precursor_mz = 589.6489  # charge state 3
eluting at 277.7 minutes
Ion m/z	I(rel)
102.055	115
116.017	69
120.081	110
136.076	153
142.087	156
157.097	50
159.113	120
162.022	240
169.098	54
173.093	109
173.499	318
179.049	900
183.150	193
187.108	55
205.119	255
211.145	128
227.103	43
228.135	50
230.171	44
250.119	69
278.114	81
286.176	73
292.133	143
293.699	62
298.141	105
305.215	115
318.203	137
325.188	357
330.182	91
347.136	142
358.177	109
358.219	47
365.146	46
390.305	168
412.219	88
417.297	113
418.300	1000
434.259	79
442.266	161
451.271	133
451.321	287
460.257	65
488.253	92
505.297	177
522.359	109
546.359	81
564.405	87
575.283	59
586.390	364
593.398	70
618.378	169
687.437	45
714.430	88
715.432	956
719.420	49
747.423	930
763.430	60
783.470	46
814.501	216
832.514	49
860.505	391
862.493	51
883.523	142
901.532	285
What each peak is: y1 +C(+57.02) = 179.049 | y2 +L = 292.133 | b1 +(+304.21)-L = 418.300 | b3 +PA = 586.390 | b4 +E = 715.432 | b5 +V = 814.501 | b6 +S = 901.532 | b6-18 = 883.523 | a1 = 390.305 | a4 = 687.437 | PAE internal = 298.141 | PIN internal = 325.188 | NYS-18 internal = 347.136 | NYS internal = 365.146 | SPIN internal = 412.219 | PINY internal = 488.253 | PINYS internal = 575.283 | imm. E = 102.055 | imm. Y = 136.076 | tag ion = 305.215
Best hit: (+304.21)-LPAEVSPINYSLC(+57.02) [very high, 99%]
Mods: a TMTpro tag on the N-terminus and carbamidomethylation on C13
Mass error: +0.2 ppm
Share of listed intensity explained: 48%
Bond coverage: 7 of 12
From protein: Puromycin-sensitive aminopeptidase (Npepps, Q11011)
Position in protein: 55-67
Specificity: one end was not made by the enzyme
Order taken from the database: P2-A3, P7-S11

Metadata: The origin of the sample is Mus musculus. Cleavage enzyme: trypsin. How were the spectra acquired? On Orbitrap Fusion, using HCD.